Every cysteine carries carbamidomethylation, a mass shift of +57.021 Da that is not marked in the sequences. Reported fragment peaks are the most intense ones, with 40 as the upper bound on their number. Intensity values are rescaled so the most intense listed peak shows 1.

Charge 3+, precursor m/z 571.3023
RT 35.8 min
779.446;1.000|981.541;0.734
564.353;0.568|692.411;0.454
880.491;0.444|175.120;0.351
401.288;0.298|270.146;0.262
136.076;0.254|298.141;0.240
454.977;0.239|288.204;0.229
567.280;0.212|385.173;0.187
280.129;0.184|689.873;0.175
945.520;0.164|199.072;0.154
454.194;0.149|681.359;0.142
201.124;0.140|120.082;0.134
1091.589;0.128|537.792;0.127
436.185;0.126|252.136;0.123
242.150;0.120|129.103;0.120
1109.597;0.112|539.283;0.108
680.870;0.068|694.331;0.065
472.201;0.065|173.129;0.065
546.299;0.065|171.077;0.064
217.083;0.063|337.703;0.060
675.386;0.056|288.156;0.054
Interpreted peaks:
y1 +R: 175.12
y2 +I: 288.20
y3 +L: 401.29
y4 +Y: 564.35
y5 +Q: 692.41
y6 +S: 779.45
y7 +T: 880.49
y8 +T: 981.54
y9 +Q: 1109.60
b2 +ES: 217.08
y5-NH3: 675.39
y9-H2O: 1091.59
y9-H2O++: 546.30
y12-H2O++: 689.87
b2-H2O: 199.07
b3-H2O: 298.14
b4-H2O: 385.17
b5-H2O: 472.20
a3: 288.16
internal-SL-CO: 173.13
internal-SL: 201.12
internal-LQ: 242.15
imm(Y): 136.08
ID: ESVSSLQTTSQYLIR (confidence 0.99)
Formula: C73H122N20O27; Monoisotopic mass: 1710.8788 Da; Explained intensity: 72%; Backbone bonds with an ion: 10 of 14; Measured neutral mass: 1710.885 Da

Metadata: In terms of species, the sample is from Homo sapiens. Protein cleavage by trypsin. Acquired with HCD fragmentation.